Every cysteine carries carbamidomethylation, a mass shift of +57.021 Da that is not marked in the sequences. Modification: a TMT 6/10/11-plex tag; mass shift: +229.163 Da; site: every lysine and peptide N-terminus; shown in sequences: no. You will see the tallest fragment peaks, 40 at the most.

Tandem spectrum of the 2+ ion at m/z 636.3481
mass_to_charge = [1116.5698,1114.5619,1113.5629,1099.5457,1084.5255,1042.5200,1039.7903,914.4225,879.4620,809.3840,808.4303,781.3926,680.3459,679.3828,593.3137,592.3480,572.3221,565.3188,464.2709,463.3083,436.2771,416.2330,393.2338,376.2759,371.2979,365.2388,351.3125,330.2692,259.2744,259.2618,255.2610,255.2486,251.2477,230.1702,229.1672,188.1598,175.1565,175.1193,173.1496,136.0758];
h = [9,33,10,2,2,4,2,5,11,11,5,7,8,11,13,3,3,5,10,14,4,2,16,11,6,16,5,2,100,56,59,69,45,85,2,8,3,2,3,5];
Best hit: YAESESK
How sure: 99%
Molecular formula: C50[13C]8H92N10[15N]2O19
Precursor error: +0.4 ppm
Bonds covered: 6 of 6
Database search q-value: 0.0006
Protein match: Beta-mannosidase (MGAL_10B010140, A0A8B6FWG8)
Protein positions: 164-170
Taxon: Mytilus galloprovincialis
Peaks accounted for:
- immonium Y, 136.0758
- whole tag, 230.1702
- a1, 365.2388
- y1, 376.2759
- b1, 393.2338
- a2, 436.2771
- y2, 463.3083
- b2, 464.2709
- a3, 565.3188
- y3, 592.3480
- b3, 593.3137
- y4, 679.3828
- b4, 680.3459
- a5, 781.3926
- y5, 808.4303
- b5, 809.3840
- y6, 879.4620

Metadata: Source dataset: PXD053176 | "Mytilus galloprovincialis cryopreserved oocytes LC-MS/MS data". Taxonomy: Mytilus galloprovincialis. Digestion was done with trypsin. Spectra from LTQ Orbitrap Elite.